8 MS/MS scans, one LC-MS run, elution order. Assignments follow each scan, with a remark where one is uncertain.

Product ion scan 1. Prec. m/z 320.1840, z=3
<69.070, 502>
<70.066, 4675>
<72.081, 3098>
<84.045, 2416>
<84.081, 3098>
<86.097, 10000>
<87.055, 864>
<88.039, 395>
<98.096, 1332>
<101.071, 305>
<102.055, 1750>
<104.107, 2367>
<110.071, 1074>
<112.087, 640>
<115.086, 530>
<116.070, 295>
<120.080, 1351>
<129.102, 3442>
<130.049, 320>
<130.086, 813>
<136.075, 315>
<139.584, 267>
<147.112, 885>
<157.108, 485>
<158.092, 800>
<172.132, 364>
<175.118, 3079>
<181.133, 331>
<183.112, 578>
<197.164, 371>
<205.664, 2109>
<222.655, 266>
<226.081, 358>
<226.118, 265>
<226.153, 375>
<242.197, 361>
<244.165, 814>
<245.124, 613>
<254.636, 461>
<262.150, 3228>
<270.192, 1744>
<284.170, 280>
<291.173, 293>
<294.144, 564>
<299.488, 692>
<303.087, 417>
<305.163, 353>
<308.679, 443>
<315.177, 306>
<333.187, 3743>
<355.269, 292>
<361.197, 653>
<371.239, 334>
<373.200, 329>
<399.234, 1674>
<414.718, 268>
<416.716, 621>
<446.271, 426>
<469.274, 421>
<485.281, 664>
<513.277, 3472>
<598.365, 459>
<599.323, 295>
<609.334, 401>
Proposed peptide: RLENLASR (prob. 90%)
Backbone bonds with an ion: 6 of 7
Measured neutral mass: 957.530 Da
Fragment annotation:
84.05	E-H2O immonium
86.10	L/I immonium
87.06	N immonium
102.06	E immonium
112.09	R-NH3 immonium
157.11	y1-H2O
158.09	y1-NH3
175.12	y1
242.20	a2
245.12	y2-NH3
262.15	y2
270.19	b2
315.18	y3-H2O
333.19	y3
371.24	a3
399.23	b3
446.27	y4
485.28	a4
513.28	b4
609.33	b5-NH3

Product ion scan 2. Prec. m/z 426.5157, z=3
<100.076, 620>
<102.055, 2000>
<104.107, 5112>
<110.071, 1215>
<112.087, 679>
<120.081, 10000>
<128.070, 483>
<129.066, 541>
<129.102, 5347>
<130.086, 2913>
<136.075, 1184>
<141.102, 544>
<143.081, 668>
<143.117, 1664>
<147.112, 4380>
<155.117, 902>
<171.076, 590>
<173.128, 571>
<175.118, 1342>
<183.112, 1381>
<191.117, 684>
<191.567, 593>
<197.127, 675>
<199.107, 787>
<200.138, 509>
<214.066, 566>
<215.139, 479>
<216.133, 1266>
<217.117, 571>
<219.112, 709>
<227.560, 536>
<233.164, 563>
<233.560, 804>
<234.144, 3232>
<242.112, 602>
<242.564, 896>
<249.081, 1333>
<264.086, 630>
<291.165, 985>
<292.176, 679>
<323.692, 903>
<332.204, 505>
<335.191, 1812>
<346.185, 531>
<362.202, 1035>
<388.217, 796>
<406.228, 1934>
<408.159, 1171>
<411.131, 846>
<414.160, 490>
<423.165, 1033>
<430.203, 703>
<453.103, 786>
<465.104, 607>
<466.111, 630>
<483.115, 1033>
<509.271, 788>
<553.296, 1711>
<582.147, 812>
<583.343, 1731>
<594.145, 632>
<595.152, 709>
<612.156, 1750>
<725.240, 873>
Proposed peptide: ASRDEIFATSK + an iron(III) ion in place of three protons (+52.911 Da) (site open) (prob. 90%)
Organism: Mus musculus
Measured neutral mass: 1276.525 Da
Fragment annotation:
102.06	E immonium
112.09	R-NH3 immonium
120.08	F immonium
129.10	y1-H2O
130.09	y1-NH3
147.11	y1
191.12	int FA-CO
216.13	y2-H2O
217.12	y2-NH3
219.11	int FA
234.14	y2
335.19	y3
388.22	y4-H2O
406.23	y4
465.10	b4-H2O
483.12	b4
553.30	y5
594.15	b5-H2O
612.16	b5
725.24	b6

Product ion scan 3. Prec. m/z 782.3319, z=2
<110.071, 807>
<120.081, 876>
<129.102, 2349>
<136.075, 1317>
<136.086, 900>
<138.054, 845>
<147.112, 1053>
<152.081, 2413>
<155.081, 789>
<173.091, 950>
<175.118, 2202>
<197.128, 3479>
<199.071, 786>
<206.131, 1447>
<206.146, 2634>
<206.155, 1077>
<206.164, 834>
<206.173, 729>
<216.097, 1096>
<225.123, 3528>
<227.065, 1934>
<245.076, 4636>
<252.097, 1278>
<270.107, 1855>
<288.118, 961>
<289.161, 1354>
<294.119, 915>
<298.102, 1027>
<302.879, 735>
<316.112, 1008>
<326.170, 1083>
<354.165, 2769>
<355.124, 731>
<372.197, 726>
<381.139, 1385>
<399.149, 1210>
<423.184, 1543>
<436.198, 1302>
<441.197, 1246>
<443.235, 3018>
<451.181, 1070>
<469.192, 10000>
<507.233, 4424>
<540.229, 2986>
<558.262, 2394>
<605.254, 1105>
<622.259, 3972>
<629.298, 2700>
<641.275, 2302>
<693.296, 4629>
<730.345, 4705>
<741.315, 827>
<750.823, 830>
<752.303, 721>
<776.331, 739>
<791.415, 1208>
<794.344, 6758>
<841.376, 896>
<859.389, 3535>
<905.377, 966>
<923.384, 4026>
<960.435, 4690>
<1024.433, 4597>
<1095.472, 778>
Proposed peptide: E[-18.0106]LEDATETADAM[+15.9949]NR (prob. 40%); else ELE[-18.0106]DATETADAM[+15.9949]NR (prob. 25%); else ELED[-18.0106]ATETADAM[+15.9949]NR (prob. 20%)
The site of the modification is ambiguous.
Organism: Mus musculus
Measured neutral mass: 1562.649 Da
Fragment annotation (best match):
155.08	int AT-H2O
173.09	int AT
175.12	y1
197.13	a2
225.12	b2
227.07	int ED-H2O
245.08	int ED
270.11	int DAT-H2O
288.12	int DAT
289.16	y2
298.10	int EDA-H2O
316.11	int EDA
326.17	a3
354.17	b3
372.20	y3-CH4SO
436.20	y3
441.20	a4
443.24	y4-CH4SO
451.18	b4-H2O
469.19	b4
507.23	y4
540.23	b5
558.26	y5-CH4SO
622.26	y5
629.30	y6-CH4SO
641.28	b6
693.30	y6
730.35	y7-CH4SO
752.30	b7-H2O
776.33	y7-H2O
794.34	y7
859.39	y8-CH4SO
905.38	y8-H2O
923.38	y8
960.44	y9-CH4SO
1024.43	y9
1095.47	y10

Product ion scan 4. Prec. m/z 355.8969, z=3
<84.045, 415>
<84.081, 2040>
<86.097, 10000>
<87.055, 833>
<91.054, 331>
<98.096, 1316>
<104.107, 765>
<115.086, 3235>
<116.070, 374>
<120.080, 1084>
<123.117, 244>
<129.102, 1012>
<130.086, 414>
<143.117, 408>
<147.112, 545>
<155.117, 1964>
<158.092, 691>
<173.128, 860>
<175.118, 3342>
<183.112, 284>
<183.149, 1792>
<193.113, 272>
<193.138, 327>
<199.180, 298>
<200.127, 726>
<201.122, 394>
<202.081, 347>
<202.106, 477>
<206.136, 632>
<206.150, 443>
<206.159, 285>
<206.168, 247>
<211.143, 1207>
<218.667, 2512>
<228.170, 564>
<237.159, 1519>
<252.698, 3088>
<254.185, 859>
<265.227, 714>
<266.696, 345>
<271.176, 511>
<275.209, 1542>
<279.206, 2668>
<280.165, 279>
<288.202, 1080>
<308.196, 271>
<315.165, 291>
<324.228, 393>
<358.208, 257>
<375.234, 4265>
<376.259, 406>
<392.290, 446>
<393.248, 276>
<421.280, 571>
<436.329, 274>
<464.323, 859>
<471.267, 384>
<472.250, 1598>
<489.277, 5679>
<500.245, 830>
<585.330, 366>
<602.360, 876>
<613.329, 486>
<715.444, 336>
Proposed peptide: [+26.0157]-VKPLLNSIR (prob. 85%)
Backbone bonds with an ion: 7 of 8
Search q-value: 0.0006
Organism: Mus musculus
Measured neutral mass: 1064.669 Da
Fragment annotation:
84.08	K-NH3 immonium
86.10	L/I immonium
87.06	N immonium
98.10	a1
158.09	y1-NH3
173.13	int SI-CO
175.12	y1
183.11	int SI-H2O
183.15	int PL-CO
201.12	int SI
202.08	int NS
211.14	int PL
237.16	b2-NH3
254.19	b2
271.18	y2-NH3
288.20	y2
315.17	int LNS
324.23	int PLL
358.21	y3-NH3
375.23	y3
436.33	a4
464.32	b4
471.27	y4-H2O
472.25	y4-NH3
489.28	y4
585.33	y5-NH3
602.36	y5
715.44	y6

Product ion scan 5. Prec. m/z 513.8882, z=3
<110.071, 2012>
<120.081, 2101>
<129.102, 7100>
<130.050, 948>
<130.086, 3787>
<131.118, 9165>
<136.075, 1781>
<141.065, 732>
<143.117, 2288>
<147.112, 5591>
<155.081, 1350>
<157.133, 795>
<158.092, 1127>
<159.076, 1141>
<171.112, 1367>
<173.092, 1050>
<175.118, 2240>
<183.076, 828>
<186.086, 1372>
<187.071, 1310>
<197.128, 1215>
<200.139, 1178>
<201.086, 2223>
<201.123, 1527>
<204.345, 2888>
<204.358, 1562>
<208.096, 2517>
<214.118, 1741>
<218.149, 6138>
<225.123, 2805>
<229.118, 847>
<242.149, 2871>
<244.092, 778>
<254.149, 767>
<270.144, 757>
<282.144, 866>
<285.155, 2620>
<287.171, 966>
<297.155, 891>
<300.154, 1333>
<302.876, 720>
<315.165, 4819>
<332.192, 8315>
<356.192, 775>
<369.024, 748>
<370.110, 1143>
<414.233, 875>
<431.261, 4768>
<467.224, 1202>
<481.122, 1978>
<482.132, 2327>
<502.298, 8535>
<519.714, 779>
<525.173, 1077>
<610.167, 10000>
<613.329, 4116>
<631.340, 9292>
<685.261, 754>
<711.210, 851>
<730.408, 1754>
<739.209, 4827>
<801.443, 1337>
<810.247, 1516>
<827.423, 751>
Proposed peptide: LQDAEEAVEAVNAK with an iron(III) ion in place of three protons (+52.911 Da) (unlocalised) (prob. 90%)
Measured neutral mass: 1538.643 Da
Fragment annotation:
129.10	y1-H2O
130.09	y1-NH3
143.12	int AV-CO
147.11	y1
158.09	int NA-CO
171.11	int AV
173.09	int AE-CO
183.08	int AE-H2O
186.09	int NA
200.14	y2-H2O
201.09	int AE
201.12	y2-NH3
214.12	int VN
218.15	y2
225.12	b2-NH3
229.12	int VE
242.15	b2
282.14	int EAV-H2O
285.16	int AVN
300.15	int EAV
315.17	y3-NH3
332.19	y3
356.19	int AVNA
369.02	int D[+52.9115]AE
414.23	y4-NH3
431.26	y4
481.12	b4
502.30	y5
610.17	b5
613.33	y6-H2O
631.34	y6
711.21	a6
730.41	y7
739.21	b6
801.44	y8
810.25	b7

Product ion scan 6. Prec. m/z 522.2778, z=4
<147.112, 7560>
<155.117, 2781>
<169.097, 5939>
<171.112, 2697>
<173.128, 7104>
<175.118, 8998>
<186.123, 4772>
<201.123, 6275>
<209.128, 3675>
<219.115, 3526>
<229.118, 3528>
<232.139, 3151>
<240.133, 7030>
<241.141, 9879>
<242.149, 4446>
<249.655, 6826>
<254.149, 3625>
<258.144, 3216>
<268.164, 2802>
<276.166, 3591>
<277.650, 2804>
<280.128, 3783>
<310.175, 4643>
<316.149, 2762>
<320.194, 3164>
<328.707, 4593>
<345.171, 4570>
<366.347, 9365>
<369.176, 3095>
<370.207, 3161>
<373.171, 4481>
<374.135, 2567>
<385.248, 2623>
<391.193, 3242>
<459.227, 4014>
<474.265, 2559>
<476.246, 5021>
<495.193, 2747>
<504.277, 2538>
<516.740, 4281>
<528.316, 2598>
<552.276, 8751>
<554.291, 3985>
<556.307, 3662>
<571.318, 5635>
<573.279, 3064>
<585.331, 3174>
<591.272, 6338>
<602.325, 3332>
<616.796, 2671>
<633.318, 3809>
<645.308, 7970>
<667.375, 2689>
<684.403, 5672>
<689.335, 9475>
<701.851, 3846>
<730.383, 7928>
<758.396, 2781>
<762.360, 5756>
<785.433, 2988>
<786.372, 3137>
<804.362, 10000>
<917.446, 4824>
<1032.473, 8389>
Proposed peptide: KGAEK[+57.0215]LLGSLDIDHNQYK (prob. 55%); else K[+57.0215]GAEKLLGSLDIDHNQYK (prob. 15%)
The site of the modification is ambiguous.
Measured neutral mass: 2085.082 Da
Fragment annotation (best match):
147.11	y1
169.10	b2-NH3
171.11	int LG
173.13	int SL-CO
186.12	b2
201.12	int SL
229.12	int LD
240.13	b3-NH3
258.14	int LGS
277.65	b5-NH3²⁺
310.18	y2
316.15	int SLD
345.17	y5²⁺
369.18	b4-NH3
373.17	int GSLD
459.23	y7²⁺
495.19	int DHNQ
516.74	y8²⁺
552.28	y4
554.29	b5-NH3
571.32	b5
573.28	y9²⁺
585.33	b11²⁺
616.80	y10²⁺
645.31	y11²⁺
667.38	b6-NH3
684.40	b6
689.34	y5
701.85	y12²⁺
758.40	y13²⁺
804.36	y6
917.45	y7
1032.47	y8

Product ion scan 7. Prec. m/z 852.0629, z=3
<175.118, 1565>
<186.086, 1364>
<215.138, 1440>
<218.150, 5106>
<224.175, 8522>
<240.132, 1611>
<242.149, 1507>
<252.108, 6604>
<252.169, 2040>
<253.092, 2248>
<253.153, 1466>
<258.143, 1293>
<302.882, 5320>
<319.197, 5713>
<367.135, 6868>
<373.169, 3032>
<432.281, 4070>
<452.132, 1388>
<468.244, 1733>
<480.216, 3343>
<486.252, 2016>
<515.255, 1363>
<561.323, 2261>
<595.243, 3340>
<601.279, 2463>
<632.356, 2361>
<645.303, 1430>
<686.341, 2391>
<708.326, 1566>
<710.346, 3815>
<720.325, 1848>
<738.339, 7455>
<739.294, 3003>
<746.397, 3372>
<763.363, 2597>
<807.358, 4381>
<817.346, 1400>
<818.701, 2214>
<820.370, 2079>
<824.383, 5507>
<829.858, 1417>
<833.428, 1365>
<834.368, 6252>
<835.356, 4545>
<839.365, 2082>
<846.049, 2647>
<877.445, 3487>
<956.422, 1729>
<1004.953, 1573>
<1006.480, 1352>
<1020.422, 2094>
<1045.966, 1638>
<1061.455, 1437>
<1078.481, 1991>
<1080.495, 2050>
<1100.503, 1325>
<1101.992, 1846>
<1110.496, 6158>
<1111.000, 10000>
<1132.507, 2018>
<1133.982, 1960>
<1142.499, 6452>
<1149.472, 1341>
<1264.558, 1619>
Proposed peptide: VK[+43.0058]EM[+15.9949]TERLEDEEEMNAELTAK (prob. 45%); else [+43.0058]-VKEM[+15.9949]TERLEDEEEMNAELTAK (prob. 40%)
The site of the modification is ambiguous.
Measured neutral mass: 2553.167 Da
Fragment annotation (best match):
218.15	y2
319.20	y3
432.28	y4
515.26	b8-NH3²⁺
561.32	y5
632.36	y6
746.40	y7
839.37	b13²⁺
846.05	precursor-H2O³⁺
877.45	y8
1006.48	y9
1110.50	y19-CH4SO²⁺
1111.00	y19-CH4SO²⁺+i
1133.98	y19-NH3²⁺
1142.50	y19²⁺
1264.56	y11

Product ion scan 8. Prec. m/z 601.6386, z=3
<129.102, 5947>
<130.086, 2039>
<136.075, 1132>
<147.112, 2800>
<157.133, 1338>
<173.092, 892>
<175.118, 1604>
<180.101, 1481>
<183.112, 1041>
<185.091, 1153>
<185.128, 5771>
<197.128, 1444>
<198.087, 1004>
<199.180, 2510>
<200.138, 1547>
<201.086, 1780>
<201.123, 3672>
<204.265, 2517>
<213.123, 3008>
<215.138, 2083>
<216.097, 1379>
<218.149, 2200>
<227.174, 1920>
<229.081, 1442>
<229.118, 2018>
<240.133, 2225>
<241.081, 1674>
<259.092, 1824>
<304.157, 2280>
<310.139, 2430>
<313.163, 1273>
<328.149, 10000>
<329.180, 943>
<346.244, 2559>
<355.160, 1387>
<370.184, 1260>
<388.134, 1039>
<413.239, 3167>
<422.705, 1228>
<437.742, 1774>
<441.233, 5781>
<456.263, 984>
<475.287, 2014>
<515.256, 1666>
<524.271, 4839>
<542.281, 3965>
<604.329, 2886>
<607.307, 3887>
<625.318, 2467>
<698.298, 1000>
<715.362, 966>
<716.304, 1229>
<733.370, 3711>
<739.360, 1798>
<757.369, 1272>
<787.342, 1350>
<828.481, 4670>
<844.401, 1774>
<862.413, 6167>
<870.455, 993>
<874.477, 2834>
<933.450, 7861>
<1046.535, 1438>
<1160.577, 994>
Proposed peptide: [+26.0157]-VSDLTTNLAEEEEKAK (prob. 90%)
Backbone bonds with an ion: 14 of 15
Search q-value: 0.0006
Organism: Mus musculus
Measured neutral mass: 1801.894 Da
Fragment annotation:
129.10	y1-H2O
130.09	y1-NH3
147.11	y1
173.09	int AE-CO
185.13	a2
197.13	int LT-H2O
198.09	int TN-H2O
200.14	y2-H2O
201.09	int AE
201.12	y2-NH3
213.12	b2
215.14	int LT
216.10	int TN
218.15	y2
229.12	int DL
241.08	int EE-H2O
259.09	int EE
310.14	b3-H2O
328.15	b3
329.18	int TNL
346.24	y3
388.13	int EEE
413.24	a4
422.71	y7-H2O²⁺
441.23	b4
475.29	y4
515.26	y9-NH3²⁺
524.27	b5-H2O
542.28	b5
604.33	y5
625.32	b6-H2O
715.36	y6-H2O
733.37	y6
739.36	b7-H2O
757.37	b7
844.40	y7-H2O
862.41	y7
870.46	b8
933.45	y8
1046.54	y9
1160.58	y10

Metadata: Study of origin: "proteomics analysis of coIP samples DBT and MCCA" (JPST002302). The material is from Mus musculus. Protein digestion was performed with trypsin. Fragmentation by HCD; spectra measured on Q Exactive.